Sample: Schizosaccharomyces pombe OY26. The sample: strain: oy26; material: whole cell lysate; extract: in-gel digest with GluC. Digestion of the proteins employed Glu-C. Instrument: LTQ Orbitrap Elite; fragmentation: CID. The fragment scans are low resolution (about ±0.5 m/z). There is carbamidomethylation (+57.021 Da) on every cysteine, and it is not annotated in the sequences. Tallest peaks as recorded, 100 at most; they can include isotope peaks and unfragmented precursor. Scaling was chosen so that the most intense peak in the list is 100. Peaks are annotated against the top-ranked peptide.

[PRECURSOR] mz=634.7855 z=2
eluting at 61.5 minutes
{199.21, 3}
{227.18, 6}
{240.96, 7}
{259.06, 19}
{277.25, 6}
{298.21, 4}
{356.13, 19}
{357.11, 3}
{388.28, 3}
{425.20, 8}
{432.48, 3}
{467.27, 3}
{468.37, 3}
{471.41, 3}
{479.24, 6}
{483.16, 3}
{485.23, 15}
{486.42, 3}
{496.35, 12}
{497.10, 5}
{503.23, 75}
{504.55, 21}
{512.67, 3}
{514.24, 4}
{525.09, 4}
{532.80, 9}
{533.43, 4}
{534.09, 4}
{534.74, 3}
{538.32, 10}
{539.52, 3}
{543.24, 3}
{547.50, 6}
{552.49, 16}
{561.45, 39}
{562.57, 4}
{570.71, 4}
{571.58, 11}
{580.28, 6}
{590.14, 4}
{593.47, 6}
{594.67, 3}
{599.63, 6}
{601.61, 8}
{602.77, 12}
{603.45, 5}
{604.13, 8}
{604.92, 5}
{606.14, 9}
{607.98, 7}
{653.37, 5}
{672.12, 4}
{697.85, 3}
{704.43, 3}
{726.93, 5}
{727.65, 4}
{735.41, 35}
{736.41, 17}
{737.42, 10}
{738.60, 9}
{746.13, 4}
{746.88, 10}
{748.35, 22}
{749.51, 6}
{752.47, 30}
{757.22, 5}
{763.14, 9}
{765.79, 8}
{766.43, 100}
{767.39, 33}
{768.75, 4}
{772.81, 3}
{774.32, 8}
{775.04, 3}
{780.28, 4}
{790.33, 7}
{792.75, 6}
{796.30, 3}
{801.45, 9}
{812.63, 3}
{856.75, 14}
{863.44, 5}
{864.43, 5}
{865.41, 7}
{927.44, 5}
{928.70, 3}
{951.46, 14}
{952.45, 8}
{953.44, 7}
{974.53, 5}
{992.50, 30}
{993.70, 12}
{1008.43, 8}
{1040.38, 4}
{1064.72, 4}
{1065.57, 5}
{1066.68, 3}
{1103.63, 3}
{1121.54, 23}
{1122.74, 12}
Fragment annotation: 277.25 [y2 +EE] | 503.23 [y4 +PE] | 790.33 [y7 +TGE] | 927.44 [y8 +H] | 479.24 [b4] | 580.28 [b5 +T] | 766.43 [b7 +GE] | 863.44 [b8 +P] | 992.50 [b9 +E] | 1121.54 [b10 +E] | 561.45 [b10++] | 259.06 [y2-H2O] | 485.23 [y4-H2O] | 748.35 [b7-H2O] | 974.53 [b9-H2O] | 486.42 [y4-H2O isotope] | 749.51 [b7-H2O isotope] | 767.39 [b7 isotope] | 993.70 [b9 isotope] | 1122.74 [b10 isotope]
Putative IDs: {"IDIHTGEPEEE": "near certain, 99%"}
Elemental formula: C53H81N13O23; Matched intensity: 44%; Cleavages seen: 7 of 10; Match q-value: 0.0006; Protein: Probable coatomer subunit gamma (sec21, P87140); Protein's organism: Schizosaccharomyces pombe; Precursor neutral mass: 1267.556 Da